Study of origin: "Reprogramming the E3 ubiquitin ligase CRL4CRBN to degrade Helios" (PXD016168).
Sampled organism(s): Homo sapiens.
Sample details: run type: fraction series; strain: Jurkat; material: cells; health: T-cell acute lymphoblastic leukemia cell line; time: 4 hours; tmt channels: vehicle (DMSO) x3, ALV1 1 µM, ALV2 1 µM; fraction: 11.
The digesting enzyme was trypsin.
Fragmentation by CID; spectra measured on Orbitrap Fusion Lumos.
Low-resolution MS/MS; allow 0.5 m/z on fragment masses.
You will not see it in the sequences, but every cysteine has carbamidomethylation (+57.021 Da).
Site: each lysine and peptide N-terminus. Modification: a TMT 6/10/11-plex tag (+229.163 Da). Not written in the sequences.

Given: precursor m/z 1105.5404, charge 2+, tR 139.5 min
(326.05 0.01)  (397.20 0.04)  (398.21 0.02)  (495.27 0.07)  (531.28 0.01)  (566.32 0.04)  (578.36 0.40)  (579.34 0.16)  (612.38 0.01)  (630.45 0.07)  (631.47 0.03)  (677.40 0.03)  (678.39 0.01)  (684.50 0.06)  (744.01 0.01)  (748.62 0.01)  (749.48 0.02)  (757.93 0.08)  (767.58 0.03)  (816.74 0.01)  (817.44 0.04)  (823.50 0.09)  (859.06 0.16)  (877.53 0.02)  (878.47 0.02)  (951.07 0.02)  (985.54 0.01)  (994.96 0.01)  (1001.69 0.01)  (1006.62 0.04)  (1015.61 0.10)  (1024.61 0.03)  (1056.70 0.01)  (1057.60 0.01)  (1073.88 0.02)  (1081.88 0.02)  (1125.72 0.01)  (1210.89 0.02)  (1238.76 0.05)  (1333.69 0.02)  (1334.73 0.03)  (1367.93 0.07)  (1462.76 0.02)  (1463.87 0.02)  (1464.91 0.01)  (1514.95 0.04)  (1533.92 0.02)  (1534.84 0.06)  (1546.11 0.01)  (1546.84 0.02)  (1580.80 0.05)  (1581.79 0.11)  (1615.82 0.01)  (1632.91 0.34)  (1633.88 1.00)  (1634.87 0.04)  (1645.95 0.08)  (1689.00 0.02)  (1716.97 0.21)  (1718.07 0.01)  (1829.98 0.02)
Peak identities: y5+ at 578.36, y6+ +V at 677.40, y8+ +EA at 877.53, y14+ at 1580.80, b4+ at 630.45, b10+ at 1333.69, b11+ +E at 1462.76, b12+ +A at 1533.92, b13+ +V at 1632.91, y5+ isotope at 579.34, b4+ isotope at 631.47, y6+ isotope at 678.39, b11+ isotope at 1463.87
Peptide call: AETVPEEANYEAVPVEAY
Estimated probability: 0.90
Mods: only the fixed ones
Calculated mass: 2209.0629 Da
Bond coverage: 5 of 17
Protein match: G-patch domain and KOW motifs-containing protein (GPKOW, Q92917)
Species: Homo sapiens
Neutral mass: 2209.066 Da
Cleavage: one end was not made by the enzyme